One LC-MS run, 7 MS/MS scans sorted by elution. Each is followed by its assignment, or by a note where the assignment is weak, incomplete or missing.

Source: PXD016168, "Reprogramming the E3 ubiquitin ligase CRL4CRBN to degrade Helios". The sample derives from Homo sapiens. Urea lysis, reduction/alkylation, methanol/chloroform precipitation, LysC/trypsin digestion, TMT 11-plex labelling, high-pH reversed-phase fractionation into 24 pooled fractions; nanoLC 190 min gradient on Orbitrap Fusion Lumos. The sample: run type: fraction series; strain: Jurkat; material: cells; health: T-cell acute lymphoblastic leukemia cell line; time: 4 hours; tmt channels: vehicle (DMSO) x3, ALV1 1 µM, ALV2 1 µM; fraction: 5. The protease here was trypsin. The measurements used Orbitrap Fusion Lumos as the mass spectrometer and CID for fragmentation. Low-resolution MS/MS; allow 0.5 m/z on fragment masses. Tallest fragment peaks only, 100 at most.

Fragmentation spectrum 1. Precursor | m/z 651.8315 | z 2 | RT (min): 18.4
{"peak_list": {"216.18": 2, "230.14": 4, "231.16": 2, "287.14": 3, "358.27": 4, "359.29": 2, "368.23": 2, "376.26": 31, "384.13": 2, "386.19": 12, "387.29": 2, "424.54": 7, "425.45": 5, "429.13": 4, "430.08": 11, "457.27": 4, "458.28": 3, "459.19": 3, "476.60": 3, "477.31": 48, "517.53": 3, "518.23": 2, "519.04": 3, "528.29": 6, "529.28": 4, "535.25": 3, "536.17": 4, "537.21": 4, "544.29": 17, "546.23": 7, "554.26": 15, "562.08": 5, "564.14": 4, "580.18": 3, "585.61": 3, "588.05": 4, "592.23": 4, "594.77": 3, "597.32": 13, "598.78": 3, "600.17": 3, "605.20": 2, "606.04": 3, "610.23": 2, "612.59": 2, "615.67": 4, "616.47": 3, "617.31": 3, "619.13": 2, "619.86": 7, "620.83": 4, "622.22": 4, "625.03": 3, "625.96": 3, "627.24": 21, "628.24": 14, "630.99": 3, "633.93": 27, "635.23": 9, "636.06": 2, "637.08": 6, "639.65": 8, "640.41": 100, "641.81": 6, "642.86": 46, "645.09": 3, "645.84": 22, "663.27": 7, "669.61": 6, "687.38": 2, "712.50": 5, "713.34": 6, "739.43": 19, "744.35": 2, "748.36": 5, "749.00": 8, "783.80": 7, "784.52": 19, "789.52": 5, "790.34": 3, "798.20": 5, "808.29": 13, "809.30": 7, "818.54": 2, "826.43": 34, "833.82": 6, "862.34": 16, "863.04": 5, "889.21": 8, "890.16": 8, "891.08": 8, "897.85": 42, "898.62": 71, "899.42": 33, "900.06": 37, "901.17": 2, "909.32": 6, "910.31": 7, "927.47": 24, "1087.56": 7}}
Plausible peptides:
1. NTC[+57.0215]TSVYTK[+229.1629]	99%
Assignments:
* 477.31 = y2+
* 640.41 = y3+
* 739.43 = y4+
* 826.43 = y5+
* 1087.56 = y7+
* 544.29 = y7++
* 216.18 = b2+
* 564.14 = b5+
* 663.27 = b6+
* 546.23 = b5-H2O+
* 808.29 = b7-H2O+
* 635.23 = a6+
* 376.26 = y1+ or b3+
* 927.47 = y6+ or b8+
* 642.86 = parent-H2O++

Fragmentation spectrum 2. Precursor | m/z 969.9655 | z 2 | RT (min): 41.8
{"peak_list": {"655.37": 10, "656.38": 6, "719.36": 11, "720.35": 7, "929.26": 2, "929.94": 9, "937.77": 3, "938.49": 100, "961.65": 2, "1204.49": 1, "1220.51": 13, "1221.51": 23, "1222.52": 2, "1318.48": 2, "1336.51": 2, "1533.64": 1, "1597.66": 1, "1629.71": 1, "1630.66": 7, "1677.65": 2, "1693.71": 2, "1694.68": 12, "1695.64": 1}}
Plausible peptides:
1. [+229.1629]-INM[+15.9949]N[+0.9840]GINNSSGMVDAR	55%
Assignments:
* 1220.51 = y12+
* 719.36 = b4+
* 1204.49 = b9+
* 1693.71 = b14+

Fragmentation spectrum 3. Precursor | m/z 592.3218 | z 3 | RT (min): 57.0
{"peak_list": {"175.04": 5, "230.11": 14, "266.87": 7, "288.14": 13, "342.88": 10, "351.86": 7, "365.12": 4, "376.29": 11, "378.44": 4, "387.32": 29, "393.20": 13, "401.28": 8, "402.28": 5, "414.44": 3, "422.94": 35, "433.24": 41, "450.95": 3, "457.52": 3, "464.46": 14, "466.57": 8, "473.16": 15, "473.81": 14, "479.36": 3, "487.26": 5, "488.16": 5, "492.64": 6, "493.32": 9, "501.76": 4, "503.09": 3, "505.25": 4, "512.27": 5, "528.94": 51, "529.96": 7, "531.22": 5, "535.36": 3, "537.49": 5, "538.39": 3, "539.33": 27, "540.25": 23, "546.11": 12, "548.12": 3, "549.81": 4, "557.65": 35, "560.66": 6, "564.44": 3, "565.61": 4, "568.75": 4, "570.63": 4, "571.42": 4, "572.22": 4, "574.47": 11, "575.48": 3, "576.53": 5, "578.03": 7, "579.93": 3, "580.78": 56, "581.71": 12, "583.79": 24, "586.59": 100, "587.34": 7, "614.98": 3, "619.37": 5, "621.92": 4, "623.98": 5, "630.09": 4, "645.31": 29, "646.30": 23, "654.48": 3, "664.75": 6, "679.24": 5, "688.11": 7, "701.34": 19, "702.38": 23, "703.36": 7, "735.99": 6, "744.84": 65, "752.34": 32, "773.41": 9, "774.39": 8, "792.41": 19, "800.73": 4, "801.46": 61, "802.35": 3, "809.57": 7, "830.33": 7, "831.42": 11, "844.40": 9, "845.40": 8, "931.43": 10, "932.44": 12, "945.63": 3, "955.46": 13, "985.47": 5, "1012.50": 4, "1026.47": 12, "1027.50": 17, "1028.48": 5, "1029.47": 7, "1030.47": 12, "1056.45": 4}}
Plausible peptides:
1. [+229.1629]-VSASQAATEDGQLLR	99%
Assignments:
* 175.04 = y1+
* 288.14 = y2+
* 401.28 = y3+
* 701.34 = y6+
* 830.33 = y7+
* 931.43 = y8+
* 466.57 = y8++
* 501.76 = y9++
* 645.31 = y12++
* 487.26 = b3+
* 702.38 = b5+
* 773.41 = b6+
* 387.32 = b6++
* 844.40 = b7+
* 422.94 = b7++
* 473.16 = b8++
* 744.84 = b13++
* 512.27 = y4-NH3+
* 464.46 = b8-H2O++
* 528.94 = b9-H2O++
* 586.59 = parent-H2O+++
* 703.36 = b5+ 13C

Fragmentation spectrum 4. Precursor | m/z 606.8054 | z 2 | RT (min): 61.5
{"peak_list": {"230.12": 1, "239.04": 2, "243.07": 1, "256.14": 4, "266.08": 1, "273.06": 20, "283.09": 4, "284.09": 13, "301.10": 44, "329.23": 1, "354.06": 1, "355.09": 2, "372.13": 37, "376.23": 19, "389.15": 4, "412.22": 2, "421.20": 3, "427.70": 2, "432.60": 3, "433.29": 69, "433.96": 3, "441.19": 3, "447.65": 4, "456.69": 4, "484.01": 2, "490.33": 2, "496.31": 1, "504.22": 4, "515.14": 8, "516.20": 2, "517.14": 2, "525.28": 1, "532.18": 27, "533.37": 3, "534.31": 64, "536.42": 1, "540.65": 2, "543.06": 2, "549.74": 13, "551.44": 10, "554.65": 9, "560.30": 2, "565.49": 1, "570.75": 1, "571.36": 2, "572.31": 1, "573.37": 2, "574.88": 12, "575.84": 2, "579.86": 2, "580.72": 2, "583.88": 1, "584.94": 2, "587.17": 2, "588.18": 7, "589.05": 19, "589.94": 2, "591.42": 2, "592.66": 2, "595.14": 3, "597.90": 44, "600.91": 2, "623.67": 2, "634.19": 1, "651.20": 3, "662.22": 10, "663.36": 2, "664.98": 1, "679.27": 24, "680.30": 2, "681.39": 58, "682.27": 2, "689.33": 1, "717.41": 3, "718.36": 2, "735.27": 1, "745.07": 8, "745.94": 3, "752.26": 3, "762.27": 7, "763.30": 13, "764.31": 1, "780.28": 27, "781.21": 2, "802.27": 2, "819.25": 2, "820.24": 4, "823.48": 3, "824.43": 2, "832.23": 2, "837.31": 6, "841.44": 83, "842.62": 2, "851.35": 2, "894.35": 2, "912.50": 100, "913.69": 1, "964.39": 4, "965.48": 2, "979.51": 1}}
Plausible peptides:
1. NWAC[+57.0215]FTGK[+229.1629]	99%
Assignments:
* 376.23 = y1+
* 433.29 = y2+
* 534.31 = y3+
* 681.39 = y4+
* 841.44 = y5+
* 421.20 = y5++
* 912.50 = y6+
* 456.69 = y6++
* 549.74 = y7++
* 301.10 = b2+
* 372.13 = b3+
* 532.18 = b4+
* 679.27 = b5+
* 780.28 = b6+
* 837.31 = b7+
* 823.48 = y5-H2O+
* 894.35 = y6-H2O+
* 283.09 = b2-H2O+
* 284.09 = b2-NH3+
* 355.09 = b3-NH3+
* 515.14 = b4-NH3+
* 662.22 = b5-NH3+
* 762.27 = b6-H2O+
* 763.30 = b6-NH3+
* 820.24 = b7-NH3+
* 273.06 = a2+
* 504.22 = a4+
* 651.20 = a5+
* 752.26 = a6+
* 597.90 = parent-H2O++
* 516.20 = b4-NH3+ 13C
* 533.37 = b4+ 13C
* 680.30 = b5+ 13C
* 682.27 = y4+ 13C
* 764.31 = b6-NH3+ 13C
* 781.21 = b6+ 13C
* 842.62 = y5+ 13C
* 913.69 = y6+ 13C

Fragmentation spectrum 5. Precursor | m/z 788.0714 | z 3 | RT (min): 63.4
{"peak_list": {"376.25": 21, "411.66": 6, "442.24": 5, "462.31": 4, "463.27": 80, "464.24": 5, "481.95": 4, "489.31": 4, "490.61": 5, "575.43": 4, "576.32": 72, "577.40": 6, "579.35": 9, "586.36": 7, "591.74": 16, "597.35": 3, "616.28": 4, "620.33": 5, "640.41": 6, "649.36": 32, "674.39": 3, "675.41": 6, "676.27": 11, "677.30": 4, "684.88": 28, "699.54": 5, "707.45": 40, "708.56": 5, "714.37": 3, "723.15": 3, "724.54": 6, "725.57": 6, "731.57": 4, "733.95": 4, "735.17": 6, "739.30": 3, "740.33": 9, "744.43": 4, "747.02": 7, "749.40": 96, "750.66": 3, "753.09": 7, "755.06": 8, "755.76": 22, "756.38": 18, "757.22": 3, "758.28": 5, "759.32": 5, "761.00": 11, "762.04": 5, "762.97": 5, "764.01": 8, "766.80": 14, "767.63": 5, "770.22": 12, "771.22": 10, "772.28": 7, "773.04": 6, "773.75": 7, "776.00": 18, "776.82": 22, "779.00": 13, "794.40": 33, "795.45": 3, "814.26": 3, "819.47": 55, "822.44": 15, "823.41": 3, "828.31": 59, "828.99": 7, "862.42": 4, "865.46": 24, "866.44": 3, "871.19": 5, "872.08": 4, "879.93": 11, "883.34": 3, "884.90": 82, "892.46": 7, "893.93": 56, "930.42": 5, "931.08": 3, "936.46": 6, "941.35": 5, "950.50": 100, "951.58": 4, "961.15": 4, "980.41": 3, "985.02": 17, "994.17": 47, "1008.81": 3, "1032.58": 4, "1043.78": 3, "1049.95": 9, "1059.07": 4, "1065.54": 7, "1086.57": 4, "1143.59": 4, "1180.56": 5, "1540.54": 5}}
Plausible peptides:
1. [+229.1629]-LVHQN[+0.9840]SASDDAEASMISK[+229.1629]	60%
2. [+229.1629]-LVHQ[+0.9840]NSASDDAEASMISK[+229.1629]	40%
The site of the modification is ambiguous.
Assignments, taking the likeliest candidate:
* 376.25 = y1+
* 463.27 = y2+
* 576.32 = y3+
* 794.40 = y5+
* 865.46 = y6+
* 1065.54 = y8+
* 1180.56 = y9+
* 442.24 = b2+
* 579.35 = b3+
* 822.44 = b5+
* 980.41 = b7+
* 591.74 = b9++
* 649.36 = b10++
* 684.88 = b11++
* 749.40 = b12++
* 893.93 = b15++
* 950.50 = b16++
* 994.17 = b17++
* 740.33 = b12-H2O++
* 776.00 = b13-H2O++
* 884.90 = b15-H2O++
* 985.02 = b17-H2O++
* 676.27 = b11-NH3++ or b11-H2O++
* 707.45 = b4+ or y4+
* 819.47 = b14-H2O++ or y14-H2O++
* 828.31 = y14++ or b14++
* 464.24 = y2+ 13C
* 577.40 = y3+ 13C
* 795.45 = y5+ 13C
* 823.41 = b5+ 13C
* 866.44 = y6+ 13C

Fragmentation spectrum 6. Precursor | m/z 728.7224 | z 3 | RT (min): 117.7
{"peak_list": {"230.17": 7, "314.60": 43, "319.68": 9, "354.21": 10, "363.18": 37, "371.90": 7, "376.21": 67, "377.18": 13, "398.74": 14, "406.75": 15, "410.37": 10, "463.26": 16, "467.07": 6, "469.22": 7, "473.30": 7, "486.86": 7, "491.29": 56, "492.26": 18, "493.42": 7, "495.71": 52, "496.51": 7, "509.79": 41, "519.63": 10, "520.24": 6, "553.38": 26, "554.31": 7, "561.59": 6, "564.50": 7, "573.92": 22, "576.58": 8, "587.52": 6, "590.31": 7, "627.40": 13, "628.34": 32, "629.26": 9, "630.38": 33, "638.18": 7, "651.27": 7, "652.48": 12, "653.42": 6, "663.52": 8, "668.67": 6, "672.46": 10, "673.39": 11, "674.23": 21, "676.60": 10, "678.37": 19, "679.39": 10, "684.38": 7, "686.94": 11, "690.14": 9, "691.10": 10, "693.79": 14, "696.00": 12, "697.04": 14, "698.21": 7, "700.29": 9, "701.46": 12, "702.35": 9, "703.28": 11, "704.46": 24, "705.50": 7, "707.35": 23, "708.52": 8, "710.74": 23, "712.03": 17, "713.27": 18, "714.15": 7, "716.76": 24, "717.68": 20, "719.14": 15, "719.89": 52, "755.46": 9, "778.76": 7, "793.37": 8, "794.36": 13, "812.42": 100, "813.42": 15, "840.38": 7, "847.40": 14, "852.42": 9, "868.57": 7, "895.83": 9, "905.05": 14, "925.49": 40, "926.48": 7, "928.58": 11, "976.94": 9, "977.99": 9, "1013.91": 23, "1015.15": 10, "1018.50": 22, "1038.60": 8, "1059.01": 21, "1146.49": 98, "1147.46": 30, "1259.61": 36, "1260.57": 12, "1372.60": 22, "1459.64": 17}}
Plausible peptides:
1. [+229.1629]-VYWDN[-17.0265]GAQIISPHDK[+229.1629]	70%
Assignments:
* 376.21 = y1+
* 491.29 = y2+
* 628.34 = y3+
* 314.60 = y3++
* 363.18 = y4++
* 812.42 = y5+
* 406.75 = y5++
* 925.49 = y6+
* 463.26 = y6++
* 1038.60 = y7+
* 520.24 = y7++
* 928.58 = y14++
* 678.37 = b3+
* 793.37 = b4+
* 1018.50 = b7+
* 509.79 = b7++
* 1146.49 = b8+
* 573.92 = b8++
* 1259.61 = b9+
* 630.38 = b9++
* 1372.60 = b10+
* 686.94 = b10++
* 1459.64 = b11+
* 905.05 = b14++
* 473.30 = y2-H2O+
* 707.35 = y4-H2O+
* 847.40 = b13++ or y13++
* 377.18 = y1+ 13C
* 629.26 = y3+ 13C
* 679.39 = b3+ 13C
* 708.52 = y4-H2O+ 13C
* 813.42 = y5+ 13C
* 926.48 = y6+ 13C
* 1147.46 = b8+ 13C
* 1260.57 = b9+ 13C

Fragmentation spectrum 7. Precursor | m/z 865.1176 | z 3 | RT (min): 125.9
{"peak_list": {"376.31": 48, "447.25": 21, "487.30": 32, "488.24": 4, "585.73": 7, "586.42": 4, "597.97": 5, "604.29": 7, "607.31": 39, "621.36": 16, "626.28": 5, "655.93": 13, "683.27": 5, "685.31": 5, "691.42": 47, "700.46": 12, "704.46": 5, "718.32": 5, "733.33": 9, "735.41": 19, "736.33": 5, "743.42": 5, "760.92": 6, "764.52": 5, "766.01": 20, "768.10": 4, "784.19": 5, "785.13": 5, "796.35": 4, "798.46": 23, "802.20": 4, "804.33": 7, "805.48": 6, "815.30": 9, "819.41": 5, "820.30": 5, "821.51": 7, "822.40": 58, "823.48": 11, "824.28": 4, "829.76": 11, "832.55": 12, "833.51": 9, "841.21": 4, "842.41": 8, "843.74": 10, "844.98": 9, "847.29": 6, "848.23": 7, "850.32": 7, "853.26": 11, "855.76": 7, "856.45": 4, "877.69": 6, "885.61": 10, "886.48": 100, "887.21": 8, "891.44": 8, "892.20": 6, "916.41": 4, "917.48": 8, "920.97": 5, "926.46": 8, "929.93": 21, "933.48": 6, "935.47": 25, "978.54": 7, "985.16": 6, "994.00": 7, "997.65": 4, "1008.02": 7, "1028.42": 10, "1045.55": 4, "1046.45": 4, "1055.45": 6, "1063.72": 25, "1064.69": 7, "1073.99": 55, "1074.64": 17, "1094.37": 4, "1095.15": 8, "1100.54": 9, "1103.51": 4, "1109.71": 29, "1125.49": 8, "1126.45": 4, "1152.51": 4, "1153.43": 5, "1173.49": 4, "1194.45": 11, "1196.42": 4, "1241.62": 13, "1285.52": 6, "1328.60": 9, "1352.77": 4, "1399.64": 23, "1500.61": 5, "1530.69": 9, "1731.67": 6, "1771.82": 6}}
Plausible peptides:
1. [+229.1629]-ASVPTIQDQ[+0.9840]ASAMQLSQC[+57.0215]AK[+229.1629]	75%
2. [+229.1629]-ASVPTIQ[+0.9840]DQASAMQLSQC[+57.0215]AK[+229.1629]	20%
The site of the modification is ambiguous.
Assignments, taking the likeliest candidate:
* 376.31 = y1+
* 447.25 = y2+
* 607.31 = y3+
* 735.41 = y4+
* 822.40 = y5+
* 935.47 = y6+
* 1063.72 = y7+
* 1194.45 = y8+
* 1352.77 = y10+
* 1103.51 = y18++
* 487.30 = b3+
* 685.31 = b5+
* 798.46 = b6+
* 926.46 = b7+
* 1241.62 = b10+
* 621.36 = b10++
* 1328.60 = b11+
* 1399.64 = b12+
* 700.46 = b12++
* 1530.69 = b13+
* 766.01 = b13++
* 829.76 = b14++
* 1771.82 = b15+
* 886.48 = b15++
* 929.93 = b16++
* 994.00 = b17++
* 1073.99 = b18++
* 1109.71 = b19++
* 718.32 = y4-NH3+
* 804.33 = y5-H2O+
* 917.48 = y6-H2O+
* 1152.51 = b9-H2O+
* 655.93 = b11-H2O++
* 691.42 = b12-H2O++
* 920.97 = b16-H2O++
* 1100.54 = b19-H2O++
* 488.24 = b3+ 13C
* 736.33 = y4+ 13C
* 823.48 = y5+ 13C
* 1064.69 = y7+ 13C